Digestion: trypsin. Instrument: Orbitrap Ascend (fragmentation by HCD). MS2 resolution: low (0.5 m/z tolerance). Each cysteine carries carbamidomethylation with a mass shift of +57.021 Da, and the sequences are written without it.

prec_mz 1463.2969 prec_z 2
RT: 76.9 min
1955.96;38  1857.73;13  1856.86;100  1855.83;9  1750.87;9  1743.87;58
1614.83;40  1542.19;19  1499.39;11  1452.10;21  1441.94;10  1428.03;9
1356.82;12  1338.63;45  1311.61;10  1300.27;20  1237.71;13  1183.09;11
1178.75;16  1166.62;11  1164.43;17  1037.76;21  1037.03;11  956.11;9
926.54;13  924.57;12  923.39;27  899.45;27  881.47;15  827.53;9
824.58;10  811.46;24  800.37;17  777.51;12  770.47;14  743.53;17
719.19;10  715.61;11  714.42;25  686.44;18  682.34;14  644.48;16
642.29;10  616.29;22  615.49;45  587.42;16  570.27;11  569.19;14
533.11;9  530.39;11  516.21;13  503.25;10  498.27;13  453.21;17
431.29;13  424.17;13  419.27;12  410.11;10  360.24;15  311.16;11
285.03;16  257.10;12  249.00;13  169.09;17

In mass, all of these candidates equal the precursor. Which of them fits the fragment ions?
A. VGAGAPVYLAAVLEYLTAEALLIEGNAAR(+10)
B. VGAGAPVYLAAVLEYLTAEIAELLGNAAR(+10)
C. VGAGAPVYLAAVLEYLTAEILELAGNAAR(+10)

Pick C, VGAGAPVYLAAVLEYLTAEILELAGNAAR(+10). Matches among the b and y ions: 16 for A, 17 for B and 20 for C.

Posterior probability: 0.99
Matched peaks:
498.27  y5
569.19  y6 +A
682.34  y7 +L
811.46  y8 +E
1037.76  y10 +IL
1166.62  y11 +E
1237.71  y12 +A
1338.63  y13 +T
1614.83  y15 +YL
1743.87  y16 +E
1856.86  y17 +L
1955.96  y18 +V
285.03  b4
453.21  b6 +AP
899.45  b10
1311.61  b14
424.17  y4-17
881.47  b10-18
257.10  a4
800.37  a9
1857.73  y17 M+1